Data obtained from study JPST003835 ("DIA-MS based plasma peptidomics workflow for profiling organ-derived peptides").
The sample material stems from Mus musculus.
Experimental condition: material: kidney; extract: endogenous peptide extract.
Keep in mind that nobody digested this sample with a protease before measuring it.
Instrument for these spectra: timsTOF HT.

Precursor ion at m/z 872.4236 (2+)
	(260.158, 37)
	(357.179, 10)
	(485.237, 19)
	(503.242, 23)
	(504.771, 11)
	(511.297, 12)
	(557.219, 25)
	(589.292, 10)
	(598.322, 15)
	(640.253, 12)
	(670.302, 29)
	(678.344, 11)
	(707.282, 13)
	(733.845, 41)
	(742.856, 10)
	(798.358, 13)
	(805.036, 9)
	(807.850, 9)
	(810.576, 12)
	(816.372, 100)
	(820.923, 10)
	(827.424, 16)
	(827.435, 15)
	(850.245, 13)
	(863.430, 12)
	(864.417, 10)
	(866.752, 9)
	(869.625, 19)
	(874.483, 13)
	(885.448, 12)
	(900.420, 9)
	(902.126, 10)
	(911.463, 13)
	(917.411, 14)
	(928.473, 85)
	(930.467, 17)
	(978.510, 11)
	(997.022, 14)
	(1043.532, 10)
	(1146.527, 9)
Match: VPASGVSTQTPSEGGELQ (prob. 90%)
Modified residues: none | Formula: C72H118N20O30 | Precursor mass error: +0.2 ppm | Bond coverage: 6 of 17 | Observed mass: 1742.833 Da | Order not fixed by the main ion series: V1-V6, T8-Q9, P11-E13, G14-E16, L17-Q18
Explained peaks: 260.158 -> y2+, 357.179 -> int(GGEL), 485.237 -> y5-H2O+, 503.242 -> y5+, 511.297 -> b6+, 557.219 -> int(PSEGGE), 598.322 -> b7+, 798.358 -> y8-H2O+, 816.372 -> y8+, 827.424 -> b9+, 863.430 -> p-H2O++, 911.463 -> b10-NH3+, 917.411 -> y9+, 928.473 -> b10+, 1146.527 -> y11+